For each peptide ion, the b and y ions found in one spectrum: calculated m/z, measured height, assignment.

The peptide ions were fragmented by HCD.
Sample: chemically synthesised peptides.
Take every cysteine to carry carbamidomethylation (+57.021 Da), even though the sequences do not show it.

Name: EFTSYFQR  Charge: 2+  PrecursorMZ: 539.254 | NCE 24
175.119/200 "y1",277.118/240 "b2",303.178/290 "y2",307.158/30 "y4²⁺",350.674/40 "y5²⁺",378.166/50 "b3",401.198/300 "y6²⁺",450.246/999 "y3",
474.732/30 "y7²⁺",613.309/779 "y4",700.341/819 "y5",801.389/899 "y6",948.457/30 "y7"

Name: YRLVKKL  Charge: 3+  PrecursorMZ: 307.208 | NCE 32
132.102/63 "y1",160.589/25 "b2²⁺",260.197/329 "y2",320.172/999 "b2",378.776/38 "y6²⁺",388.292/152 "y3",394.761/25 "b6²⁺",433.256/291 "b3",
487.360/25 "y4",532.324/114 "b4",660.419/164 "b5"

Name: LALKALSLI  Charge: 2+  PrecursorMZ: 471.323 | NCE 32
132.102/999 "y1",185.128/559 "b2",245.186/470 "y2",298.213/70 "b3",426.307/160 "b4",497.345/290 "b5",610.429/190 "b6",644.434/210 "y6",
697.461/769 "b7",757.518/400 "y7",810.545/240 "b8",828.555/210 "y8"

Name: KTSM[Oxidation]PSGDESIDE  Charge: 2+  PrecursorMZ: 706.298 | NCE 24
148.060/140 "y1",230.150/20 "b2",263.087/999 "y2",317.182/20 "b3",376.171/90 "y3",463.203/50 "y4",464.217/260 "b4",475.200/20 "b9²⁺",
518.716/160 "b10²⁺",561.270/80 "b5",575.258/90 "b11²⁺",592.246/20 "y5",632.772/350 "b12²⁺",648.302/60 "b6",705.324/20 "b7",764.294/20 "y7",
820.351/60 "b8",948.379/160 "y9",949.393/160 "b9",1036.425/310 "b10",1149.509/500 "b11",1264.536/60 "b12"

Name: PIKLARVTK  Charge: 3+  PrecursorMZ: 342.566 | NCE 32
147.113/170 "y1",211.144/40 "b2",248.160/40 "y2",252.169/20 "y4²⁺",340.234/40 "b6²⁺",344.229/60 "y6²⁺",347.229/10 "y3",408.277/160 "y7²⁺",
464.819/30 "y8²⁺",503.330/30 "y4",523.360/10 "b5",574.367/400 "y5",687.451/999 "y6",815.546/160 "y7"

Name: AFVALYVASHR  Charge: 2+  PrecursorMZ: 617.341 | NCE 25
175.119/60 "y1",219.113/440 "b2",318.181/370 "b3",366.693/40 "y6²⁺",389.218/440 "b4",399.210/190 "y3",423.235/60 "y7²⁺",458.754/230 "y8²⁺",
470.247/340 "y4",502.302/240 "b5",508.288/420 "y9²⁺",569.315/440 "y5",581.822/130 "y10²⁺",665.366/60 "b6",732.379/999 "y6",764.434/30 "b7",
845.463/529 "y7",916.500/649 "y8",1015.568/220 "y9"